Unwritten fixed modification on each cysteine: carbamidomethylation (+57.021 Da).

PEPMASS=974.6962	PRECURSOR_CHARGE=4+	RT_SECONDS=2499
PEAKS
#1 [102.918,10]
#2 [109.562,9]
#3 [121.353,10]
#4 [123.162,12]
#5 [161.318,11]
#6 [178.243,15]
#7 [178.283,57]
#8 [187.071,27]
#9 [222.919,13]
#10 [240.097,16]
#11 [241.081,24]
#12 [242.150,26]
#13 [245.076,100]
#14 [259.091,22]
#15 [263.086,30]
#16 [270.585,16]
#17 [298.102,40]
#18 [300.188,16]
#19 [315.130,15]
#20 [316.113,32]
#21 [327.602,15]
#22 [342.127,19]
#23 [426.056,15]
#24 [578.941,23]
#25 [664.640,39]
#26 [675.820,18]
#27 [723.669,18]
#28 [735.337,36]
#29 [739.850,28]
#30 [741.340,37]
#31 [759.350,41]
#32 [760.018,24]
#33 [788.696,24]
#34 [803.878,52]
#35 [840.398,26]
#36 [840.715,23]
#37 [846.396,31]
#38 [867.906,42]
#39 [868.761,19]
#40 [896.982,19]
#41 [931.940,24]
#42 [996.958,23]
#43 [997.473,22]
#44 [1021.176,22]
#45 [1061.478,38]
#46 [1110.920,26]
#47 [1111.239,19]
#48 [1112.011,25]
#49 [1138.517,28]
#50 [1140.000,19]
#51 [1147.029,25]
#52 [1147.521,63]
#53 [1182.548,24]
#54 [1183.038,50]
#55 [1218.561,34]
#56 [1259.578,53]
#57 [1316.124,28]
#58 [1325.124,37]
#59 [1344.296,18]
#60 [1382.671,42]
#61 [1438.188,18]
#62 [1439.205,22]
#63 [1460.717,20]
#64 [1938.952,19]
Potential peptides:
* RAACEQLHQQQQQQQEETAAATLLLQGEEEGEED, probability 90%
Modified residues: only the fixed ones | Elemental formula: C157H251N49O65S | Monoisotopic mass: 3894.7562 Da | Explained intensity: 44% | Bonds covered: 11 of 33 | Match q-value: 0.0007 | Residues whose order the peaks leave open: R1-Q11, E17-T18, A21-L23, L24-E32, E33-D34
Peak labels: 245.076 (y2-H2O) | 263.086 (y2) | 298.102 (internal-GEE-H2O) | 315.130 (internal-QGE) | 316.113 (internal-GEE) | 578.941 (b14³⁺) | 664.640 (b16³⁺) | 675.820 (b11²⁺) | 739.850 (b12²⁺) | 741.340 (b18³⁺) | 788.696 (b20³⁺) | 803.878 (b13²⁺) | 867.906 (b14²⁺) | 931.940 (b15²⁺) | 1138.517 (b19-NH3²⁺) | 1147.029 (b19²⁺) | 1147.521 (b19²⁺+i) | 1182.548 (b20²⁺) | 1259.578 (b22-H2O²⁺) | 1316.124 (b23-H2O²⁺) | 1325.124 (b23²⁺)

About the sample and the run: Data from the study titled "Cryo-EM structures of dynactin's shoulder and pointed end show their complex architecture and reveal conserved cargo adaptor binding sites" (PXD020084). Taxonomy: Homo sapiens. Purified dynactin crosslinked with BS3, acetone precipitated, reduced, alkylated, Lys-C/trypsin digested; crosslinks enriched by SCX or peptide SEC fractionation; nanoLC on 50 cm EASY-Spray column, Orbitrap Fusion Lumos data-dependent acquisition. Recorded for this sample: run type: fraction series; material: purified dynactin complex from brain; treatment: BS3 crosslinking; dose: 1.5 mM BS3; time: 2 hours crosslinking at 4 °C; extract: peptide size exclusion crosslink enrichment; fraction: SEC fraction 9. Proteolysis: trypsin. Instrument: Orbitrap Fusion Lumos.